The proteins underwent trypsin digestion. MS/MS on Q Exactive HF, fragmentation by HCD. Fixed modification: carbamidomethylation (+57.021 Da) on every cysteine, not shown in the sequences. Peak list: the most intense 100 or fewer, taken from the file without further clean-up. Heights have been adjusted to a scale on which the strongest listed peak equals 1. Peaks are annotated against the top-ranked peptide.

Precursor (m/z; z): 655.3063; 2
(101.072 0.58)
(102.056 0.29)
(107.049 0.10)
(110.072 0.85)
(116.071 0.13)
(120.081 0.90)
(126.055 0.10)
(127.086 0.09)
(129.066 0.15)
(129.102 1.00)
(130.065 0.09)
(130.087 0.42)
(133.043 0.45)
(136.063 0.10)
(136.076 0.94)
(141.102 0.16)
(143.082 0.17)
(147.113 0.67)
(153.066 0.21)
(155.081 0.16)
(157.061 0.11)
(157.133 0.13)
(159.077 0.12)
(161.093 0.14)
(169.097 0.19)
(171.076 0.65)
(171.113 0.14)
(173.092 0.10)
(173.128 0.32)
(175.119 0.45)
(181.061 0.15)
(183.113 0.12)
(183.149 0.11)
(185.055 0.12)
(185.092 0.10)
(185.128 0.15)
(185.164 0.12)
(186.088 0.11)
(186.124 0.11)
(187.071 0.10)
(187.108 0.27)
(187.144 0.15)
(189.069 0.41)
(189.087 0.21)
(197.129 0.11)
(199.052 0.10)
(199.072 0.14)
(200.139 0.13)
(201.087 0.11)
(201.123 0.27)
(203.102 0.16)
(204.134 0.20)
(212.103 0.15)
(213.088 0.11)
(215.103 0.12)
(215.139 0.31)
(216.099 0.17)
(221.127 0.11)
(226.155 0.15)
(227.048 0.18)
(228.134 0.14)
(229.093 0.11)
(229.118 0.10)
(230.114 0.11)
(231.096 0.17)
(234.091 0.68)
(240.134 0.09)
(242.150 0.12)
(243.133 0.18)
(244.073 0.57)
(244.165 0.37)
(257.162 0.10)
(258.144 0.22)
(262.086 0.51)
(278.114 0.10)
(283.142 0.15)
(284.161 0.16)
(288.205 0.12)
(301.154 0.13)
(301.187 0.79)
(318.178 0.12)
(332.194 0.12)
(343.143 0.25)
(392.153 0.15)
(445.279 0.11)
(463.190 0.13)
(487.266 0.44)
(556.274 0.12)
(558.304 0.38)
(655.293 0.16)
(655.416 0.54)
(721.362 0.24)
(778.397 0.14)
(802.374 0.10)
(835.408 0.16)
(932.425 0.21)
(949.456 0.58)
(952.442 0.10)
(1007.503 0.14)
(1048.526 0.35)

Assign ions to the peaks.
- 147.113: y_1
- 244.165: y_2
- 301.187: y_3
- 487.266: y_4
- 558.304: y_5
- 721.362: y_6
- 835.408: y_7
- 949.456: y_8
- 1048.526: y_9
- 262.086: b_2
- 129.102: y_1-H2O
- 130.087: y_1-NH3
- 226.155: y_2-H2O
- 284.161: y_3-NH3
- 932.425: y_8-NH3
- 244.073: b_2-H2O
- 343.143: b_3-H2O
- 133.043: a_1
- 234.091: a_2
- 136.076: Y immonium

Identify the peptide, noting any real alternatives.
CTVNNYAWGPK
Chance of being right: 0.99

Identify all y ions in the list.
y1, y2, y3, y4, y5, y6, y7, y8 and y9.

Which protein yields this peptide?
Probable mannose-6-phosphate isomerase (ZK632.4, P34650, Caenorhabditis elegans), residues 7 to 17.

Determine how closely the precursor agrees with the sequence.
From the calculated m/z, 655.3033, an error of +4.5 ppm follows.